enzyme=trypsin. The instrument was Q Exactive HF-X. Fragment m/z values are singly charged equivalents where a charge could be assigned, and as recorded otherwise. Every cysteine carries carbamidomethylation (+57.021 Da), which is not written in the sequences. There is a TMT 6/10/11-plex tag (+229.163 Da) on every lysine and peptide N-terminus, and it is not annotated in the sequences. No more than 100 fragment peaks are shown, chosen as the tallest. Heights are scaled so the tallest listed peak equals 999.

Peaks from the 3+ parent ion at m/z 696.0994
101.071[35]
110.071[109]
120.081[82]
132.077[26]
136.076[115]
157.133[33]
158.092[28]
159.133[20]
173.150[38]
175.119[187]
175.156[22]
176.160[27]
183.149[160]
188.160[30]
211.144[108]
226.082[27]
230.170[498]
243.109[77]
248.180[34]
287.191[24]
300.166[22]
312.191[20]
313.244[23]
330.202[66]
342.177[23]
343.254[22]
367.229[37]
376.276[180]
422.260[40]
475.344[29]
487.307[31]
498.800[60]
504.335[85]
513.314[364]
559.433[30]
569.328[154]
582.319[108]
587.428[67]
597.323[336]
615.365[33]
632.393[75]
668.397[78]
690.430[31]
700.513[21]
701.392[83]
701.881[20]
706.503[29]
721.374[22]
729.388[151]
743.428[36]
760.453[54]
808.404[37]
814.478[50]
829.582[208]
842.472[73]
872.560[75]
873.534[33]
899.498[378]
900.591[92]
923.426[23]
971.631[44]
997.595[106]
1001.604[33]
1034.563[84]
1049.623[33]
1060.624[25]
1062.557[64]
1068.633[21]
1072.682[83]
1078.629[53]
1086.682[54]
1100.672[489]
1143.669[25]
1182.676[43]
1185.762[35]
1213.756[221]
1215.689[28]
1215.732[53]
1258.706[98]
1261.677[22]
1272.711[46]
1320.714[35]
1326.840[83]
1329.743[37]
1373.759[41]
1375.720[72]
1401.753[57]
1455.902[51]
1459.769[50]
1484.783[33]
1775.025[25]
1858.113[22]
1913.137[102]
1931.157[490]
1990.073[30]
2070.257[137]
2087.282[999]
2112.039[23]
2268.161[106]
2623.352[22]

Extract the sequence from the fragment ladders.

The precursor at m/z 696.0994, charge 3+, has a neutral mass of 2085.276 Da.

Take water plus a proton (19.018) as the start and read the y series from the C-terminus:
y1 376.276: +357.258 = K(+229.16)
y2 504.335: +128.059 = Q
y3 632.393: +128.058 = Q
y4 760.453: +128.060 = Q
y5 873.534: +113.081 = L/I
What remains between the final y ion and the whole peptide (MH+)? 1212.75 = an unread stretch

The b series goes from the N-terminus, and its starting value is a proton (1.007):
b1 343.254: +342.247 = L/I with the terminal +229.16
b2 700.513: +357.259 = K(+229.16)
b4 900.591: +200.078 = perhaps A + E (order unknown)
b5 971.631: +71.040 = A
b6 1100.672: +129.041 = E
b7 1213.756: +113.084 = L/I
b8 1326.840: +113.084 = L/I

Sequence with mass gaps: LK(200.078 Da)AELLQQQK. L is written for L/I.

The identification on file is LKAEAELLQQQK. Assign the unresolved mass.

AE accounts for the 200.078 gap (calc. 200.080).
The whole peptide comes to 2085.277 Da, against 2085.276 measured.

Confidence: high
Ion assignments: 230.17 tag ion; 1100.67 b6; 1213.76 b7; 376.28 y1; 900.59 b4; 504.34 y2; 1072.68 a6; 1326.84 b8; 632.39 y3; 760.45 y4; 971.63 b5; 743.43 y4-17; 101.07 immonium Q; 1185.76 a7; 615.37 y3-17; 873.53 y5; 487.31 y2-17; 690.43 precursor-17^3; 343.25 b1; 700.51 b2